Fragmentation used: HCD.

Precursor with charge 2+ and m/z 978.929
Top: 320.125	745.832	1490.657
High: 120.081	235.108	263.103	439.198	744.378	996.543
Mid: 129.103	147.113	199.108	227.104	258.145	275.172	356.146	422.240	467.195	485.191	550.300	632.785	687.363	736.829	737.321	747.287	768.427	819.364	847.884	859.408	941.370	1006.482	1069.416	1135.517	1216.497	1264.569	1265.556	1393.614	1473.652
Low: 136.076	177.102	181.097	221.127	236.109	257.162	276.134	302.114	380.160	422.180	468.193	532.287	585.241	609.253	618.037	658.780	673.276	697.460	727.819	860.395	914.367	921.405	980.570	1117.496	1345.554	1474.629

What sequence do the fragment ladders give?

In neutral form, the 2+ precursor at m/z 978.929 has a mass of 1955.843 Da.

y series, reading in from the C-terminus, initial value water plus a proton (19.018):
y1 147.113: +128.095 = K
y2 275.172: +128.059 = Q
y3 422.240: +147.068 = F
y4 550.300: +128.060 = Q
y5 687.363: +137.063 = H
y6 744.378: +57.015 = G
y7 859.408: +115.030 = D
y8 1006.482: +147.074 = F
y9 1135.517: +129.035 = E
y10 1264.569: +129.052 = E
y11 1393.614: +129.045 = E
y12 1490.657: +97.043 = P
The whole peptide (MH+) lies 466.19 above the last y ion, matching a stretch of undetermined residues

b series (read from the N-terminus; start 1.007, a proton):
b2 263.103: +262.096 = perhaps D + F, or M + M (order unknown)
b3 320.125: +57.022 = G
b4 467.195: +147.070 = F

Reading, N- to C-terminus: [gap 262.096]GFPEEEFDGHQFQK (unresolved stretches are given as masses).

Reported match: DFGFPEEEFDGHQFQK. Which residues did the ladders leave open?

The gap of 262.096 is DF, calculated 262.095.
Total: 1955.833 Da calculated, 1955.843 Da from the precursor.

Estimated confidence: very strong
What each peak is: 320.125 -> b3; 745.832 -> y12^2; 1490.657 -> y12; 263.103 -> b2; 235.108 -> a2; 120.081 -> imm. F; 744.378 -> y6; 439.198 -> a4; 227.104 -> internal PE; 1006.482 -> y8; 737.321 -> y12-NH3^2; 1264.569 -> y10; 356.146 -> internal PEE; 467.195 -> b4; 819.364 -> y13^2; 422.240 -> y3; 550.300 -> y4; 1135.517 -> y9; 736.829 -> y12-H2O^2; 199.108 -> internal PE-CO; 747.287 -> internal PEEEFD; 485.191 -> internal PEEE; 859.408 -> y7; 687.363 -> y5; 632.785 -> y10^2; 1393.614 -> y11; 847.884 -> y14^2; 147.113 -> y1; 129.103 -> y1-H2O; 275.172 -> y2; 258.145 -> y2-NH3; 532.287 -> y4-H2O; 1117.496 -> y9-H2O; 921.405 -> y15^2; 302.114 -> b3-H2O; 276.134 -> internal QF; 236.109 -> a2+i; 257.162 -> y2-H2O